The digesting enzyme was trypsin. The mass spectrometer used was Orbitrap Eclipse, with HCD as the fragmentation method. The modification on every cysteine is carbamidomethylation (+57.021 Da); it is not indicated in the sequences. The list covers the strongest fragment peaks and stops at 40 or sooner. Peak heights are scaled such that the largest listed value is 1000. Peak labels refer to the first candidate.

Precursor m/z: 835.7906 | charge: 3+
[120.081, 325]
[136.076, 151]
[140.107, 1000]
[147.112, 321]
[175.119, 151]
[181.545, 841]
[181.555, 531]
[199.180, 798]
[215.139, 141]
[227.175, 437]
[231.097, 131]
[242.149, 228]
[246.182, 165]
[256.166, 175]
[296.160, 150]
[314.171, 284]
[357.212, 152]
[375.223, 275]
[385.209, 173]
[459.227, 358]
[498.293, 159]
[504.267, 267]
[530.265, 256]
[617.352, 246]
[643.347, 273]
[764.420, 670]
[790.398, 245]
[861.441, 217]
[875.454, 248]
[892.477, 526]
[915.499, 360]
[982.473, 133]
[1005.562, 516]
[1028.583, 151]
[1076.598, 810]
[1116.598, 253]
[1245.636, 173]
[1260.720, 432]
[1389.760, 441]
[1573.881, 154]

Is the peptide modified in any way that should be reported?
Yes, the peptide is modified: propionylation on K10 and propionylation on K12.

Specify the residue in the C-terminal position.
Lysine, K.

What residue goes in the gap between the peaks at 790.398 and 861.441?
It works out to 71.043, which fits alanine (A) (residue mass 71.037).

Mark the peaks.
120.081 is Imm-F | 147.112 is y1 | 199.180 is a2 | 215.139 is int(IT) | 227.175 is b2 | 231.097 is int(TE) | 242.149 is int(LQ) | 246.182 is y2 | 256.166 is int(AK(prop)) | 296.160 is int(K(prop)E-H2O) | 314.171 is int(K(prop)E) | 357.212 is y3-H2O | 375.223 is y3 | 385.209 is int(AK(prop)E) | 498.293 is int(K(prop)EK(prop)) | 504.267 is y4 | 617.352 is y5 | 643.347 is b6-H2O | 764.420 is y6 | 790.398 is b7 | 861.441 is b8 | 875.454 is y7-NH3 | 892.477 is y7 | 1005.562 is y8 | 1076.598 is y9 | 1116.598 is b10 | 1245.636 is b11 | 1260.720 is y10 | 1389.760 is y11 | 1573.881 is y12

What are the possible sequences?
IITEGFEAAK(prop)EK(prop)ALQFLEEVK
Reliability: 0.90

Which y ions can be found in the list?
y1, y2, y3, y4, y5, y6, y7, y8, y9, y10, y11 and y12.

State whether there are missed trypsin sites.
No missed cleavages.

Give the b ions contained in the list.
b2, b7, b8, b10 and b11.

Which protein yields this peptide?
T-complex protein 1 subunit zeta (CCT6A, P40227, Homo sapiens), residues 118 to 138.